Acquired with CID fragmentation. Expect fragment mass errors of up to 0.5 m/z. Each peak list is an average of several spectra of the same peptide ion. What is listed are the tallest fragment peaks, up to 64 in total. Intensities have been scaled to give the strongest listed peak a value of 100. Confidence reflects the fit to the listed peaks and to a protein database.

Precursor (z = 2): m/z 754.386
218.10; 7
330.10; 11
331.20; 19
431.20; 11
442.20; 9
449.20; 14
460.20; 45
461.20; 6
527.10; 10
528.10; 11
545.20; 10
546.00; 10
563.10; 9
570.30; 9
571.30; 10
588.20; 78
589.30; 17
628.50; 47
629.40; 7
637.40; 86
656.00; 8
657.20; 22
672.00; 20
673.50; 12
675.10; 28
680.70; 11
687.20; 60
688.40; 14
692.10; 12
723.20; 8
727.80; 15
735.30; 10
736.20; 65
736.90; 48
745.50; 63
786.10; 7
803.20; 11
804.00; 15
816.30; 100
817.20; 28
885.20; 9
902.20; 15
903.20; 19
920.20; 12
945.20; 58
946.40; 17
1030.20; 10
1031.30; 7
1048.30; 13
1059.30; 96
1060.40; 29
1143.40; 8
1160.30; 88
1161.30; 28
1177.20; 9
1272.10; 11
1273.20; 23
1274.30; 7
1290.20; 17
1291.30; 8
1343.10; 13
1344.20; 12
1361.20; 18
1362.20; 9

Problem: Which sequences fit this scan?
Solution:
1) FSLTNEEVQELAK, probability 0.99

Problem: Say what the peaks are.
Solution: 816.30 = y7, 1059.30 = y9, 1160.30 = y10, 637.40 = y11^2+, 588.20 = y5, 745.50 = parent-18^2+, 687.20 = y6, 945.20 = y8, 460.20 = y4, 1060.40 = y9 M+1, 1161.30 = y10 M+1, 675.10 = b6-17, 817.20 = y7 M+1, 903.20 = b8-17, 331.20 = y3, 589.30 = y5 M+1, 804.00 = b7-17, 902.20 = b8-18, 449.20 = b4, 1048.30 = b9, 692.10 = b6, 920.20 = b8, 431.20 = b4-18, 330.10 = b3-18, 803.20 = b7-18, 680.70 = y12^2+, 546.00 = b5-17, 1030.20 = b9-18, 545.20 = b5-18, 1177.20 = b10, 563.10 = b5, 1143.40 = y10-17, 218.10 = y2, 461.20 = y4 M+1

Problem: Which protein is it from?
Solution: Phosphoenolpyruvate synthase (ppsA, P23538), residues 292 to 304.